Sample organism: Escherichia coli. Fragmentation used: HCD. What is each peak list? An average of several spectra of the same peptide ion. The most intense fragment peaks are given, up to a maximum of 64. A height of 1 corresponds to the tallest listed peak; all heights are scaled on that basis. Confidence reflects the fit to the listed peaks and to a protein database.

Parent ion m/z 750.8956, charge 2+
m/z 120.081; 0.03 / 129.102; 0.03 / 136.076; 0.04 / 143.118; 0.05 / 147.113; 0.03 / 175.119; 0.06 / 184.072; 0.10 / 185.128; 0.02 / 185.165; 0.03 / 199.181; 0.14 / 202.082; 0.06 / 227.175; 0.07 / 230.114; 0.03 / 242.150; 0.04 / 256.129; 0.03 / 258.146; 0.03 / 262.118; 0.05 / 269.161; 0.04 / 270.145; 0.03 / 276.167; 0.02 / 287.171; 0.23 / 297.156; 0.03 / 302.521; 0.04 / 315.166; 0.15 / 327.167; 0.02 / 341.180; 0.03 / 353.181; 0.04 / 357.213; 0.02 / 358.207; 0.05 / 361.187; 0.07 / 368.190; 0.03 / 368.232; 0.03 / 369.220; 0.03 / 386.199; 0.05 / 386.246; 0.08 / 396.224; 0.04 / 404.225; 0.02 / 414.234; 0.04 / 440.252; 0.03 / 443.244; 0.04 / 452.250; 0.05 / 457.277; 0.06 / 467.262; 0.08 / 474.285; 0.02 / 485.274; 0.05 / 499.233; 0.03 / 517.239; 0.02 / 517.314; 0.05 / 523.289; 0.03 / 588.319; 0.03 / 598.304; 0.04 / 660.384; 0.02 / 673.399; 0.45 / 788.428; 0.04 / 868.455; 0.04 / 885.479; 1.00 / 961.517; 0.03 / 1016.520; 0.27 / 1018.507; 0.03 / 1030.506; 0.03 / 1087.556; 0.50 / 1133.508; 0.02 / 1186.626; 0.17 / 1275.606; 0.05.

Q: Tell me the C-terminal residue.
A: R (arginine).

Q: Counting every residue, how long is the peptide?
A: It contains 15 residues.

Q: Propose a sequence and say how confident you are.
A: GSGLVAMPDGVLQTR - 0.99

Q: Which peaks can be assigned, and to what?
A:
y1 175.119
y2 276.167
y3 404.225
y4 517.314
y6 673.399
y7 788.428
y8 885.479
y8^2 443.244
y9 1016.520
y10 1087.556
y11 1186.626
b3 202.082
b4 315.166
b5 414.234
b6 485.274
y8-NH3 868.455
b3-H2O 184.072
b4-H2O 297.156
b5-H2O 396.224
b6-H2O 467.262
b7-H2O 598.304
a4 287.171
a5 386.246
a6 457.277
int QT 230.114
int LQ 242.150
int SGL 258.146
int SGLV 357.213

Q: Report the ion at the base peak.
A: m/z 885.479 is due to y8, that is, the last 8 residues (PDGVLQTR), charge 1+.

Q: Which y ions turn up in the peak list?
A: y1, y2, y3, y4, y6, y7, y8, y9, y10 and y11.

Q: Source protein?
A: UPF0098 protein YbhB (ybhB, P12994), residues 81 to 95.

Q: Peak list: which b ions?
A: b3, b4, b5 and b6.